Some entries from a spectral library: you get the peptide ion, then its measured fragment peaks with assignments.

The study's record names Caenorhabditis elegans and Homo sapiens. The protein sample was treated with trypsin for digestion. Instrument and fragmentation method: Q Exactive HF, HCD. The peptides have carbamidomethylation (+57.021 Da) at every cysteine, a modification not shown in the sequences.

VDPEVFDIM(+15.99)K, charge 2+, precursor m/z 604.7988
[86.097, 100] = Imm-L/I
[102.055, 14] = Imm-E
[110.072, 18]
[120.081, 33] = Imm-F
[129.102, 24] = y1-H2O+
[130.087, 14] = y1-NH3+
[136.076, 18]
[142.123, 18]
[147.113, 26] = y1+
[169.097, 17]
[175.119, 19]
[187.108, 31] = a2+
[187.144, 41]
[197.129, 13]
[199.108, 64]
[201.123, 15]
[207.113, 16]
[215.103, 23] = b2+
[215.139, 26]
[227.102, 97]
[230.150, 12] = y2-CH4SO+
[273.118, 19]
[294.148, 33] = y2+
[326.171, 27] = internal PEV
[407.233, 22] = y3+
[465.751, 34] = y8-CH4SO++
[497.751, 43] = y8++
[522.259, 14] = y4+
[533.305, 17]
[588.265, 25] = internal PEVFD
[669.328, 32] = y5+
[670.361, 21]
[704.400, 30] = y6-CH4SO+
[768.398, 36] = y6+
[833.446, 16] = y7-CH4SO+
[897.438, 20] = y7+
[930.498, 14] = y8-CH4SO+
[982.551, 17]
[983.546, 19]
[1211.655, 14]
Match probability: 99%

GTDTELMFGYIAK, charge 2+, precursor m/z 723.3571
[101.071, 18]
[102.055, 18] = Imm-E
[110.072, 33]
[120.081, 100] = Imm-F
[129.102, 60] = y1-H2O+
[130.087, 30] = y1-NH3+
[136.076, 88] = Imm-Y
[141.066, 23] = b2-H2O+
[147.113, 65] = y1+
[159.077, 24] = b2+
[169.134, 21]
[175.119, 19]
[187.107, 21]
[197.128, 19]
[201.124, 31] = y2-NH3+
[212.103, 24]
[217.082, 19] = internal TD
[218.150, 28] = y2+
[223.108, 55]
[230.114, 49]
[233.130, 25]
[244.166, 19]
[248.161, 53]
[256.093, 19] = b3-H2O+
[331.236, 18] = y3+
[347.230, 36]
[348.193, 19] = internal YIA
[359.171, 38]
[366.130, 23]
[377.182, 49]
[431.232, 20]
[458.243, 29]
[476.251, 21]
[494.298, 36] = y4+
[551.321, 20] = y5+
[698.394, 26] = y6+
[705.396, 52]
[706.380, 63]
[829.430, 26] = y7+
[942.519, 19] = y8+
Match probability: 99%